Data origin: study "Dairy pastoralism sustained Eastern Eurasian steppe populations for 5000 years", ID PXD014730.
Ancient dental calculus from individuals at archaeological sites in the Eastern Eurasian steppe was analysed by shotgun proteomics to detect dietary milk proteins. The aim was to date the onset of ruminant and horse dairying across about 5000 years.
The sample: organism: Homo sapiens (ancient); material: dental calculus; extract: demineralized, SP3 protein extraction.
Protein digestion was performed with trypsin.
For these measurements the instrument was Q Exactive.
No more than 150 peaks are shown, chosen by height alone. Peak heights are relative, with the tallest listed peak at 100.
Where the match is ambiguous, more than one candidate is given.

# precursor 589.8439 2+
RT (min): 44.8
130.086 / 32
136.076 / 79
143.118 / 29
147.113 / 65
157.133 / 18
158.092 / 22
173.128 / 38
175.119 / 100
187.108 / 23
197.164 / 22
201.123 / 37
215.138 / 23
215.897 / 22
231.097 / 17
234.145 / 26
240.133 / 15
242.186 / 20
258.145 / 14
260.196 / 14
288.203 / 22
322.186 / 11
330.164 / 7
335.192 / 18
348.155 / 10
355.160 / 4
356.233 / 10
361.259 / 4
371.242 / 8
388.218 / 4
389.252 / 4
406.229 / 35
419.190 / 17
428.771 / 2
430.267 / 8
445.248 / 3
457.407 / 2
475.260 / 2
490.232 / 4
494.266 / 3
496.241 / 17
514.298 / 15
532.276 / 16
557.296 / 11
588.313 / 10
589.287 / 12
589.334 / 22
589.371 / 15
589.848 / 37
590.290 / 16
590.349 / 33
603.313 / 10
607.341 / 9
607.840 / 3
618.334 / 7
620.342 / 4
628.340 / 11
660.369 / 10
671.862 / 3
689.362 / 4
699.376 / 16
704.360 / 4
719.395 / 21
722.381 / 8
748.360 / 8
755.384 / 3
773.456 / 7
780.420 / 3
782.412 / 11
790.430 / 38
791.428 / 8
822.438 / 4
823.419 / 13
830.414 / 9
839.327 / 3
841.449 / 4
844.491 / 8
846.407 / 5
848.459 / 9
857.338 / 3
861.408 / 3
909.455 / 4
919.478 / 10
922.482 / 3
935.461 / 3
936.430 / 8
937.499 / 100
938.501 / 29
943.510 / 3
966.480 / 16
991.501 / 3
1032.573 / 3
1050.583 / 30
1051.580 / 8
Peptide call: unidentified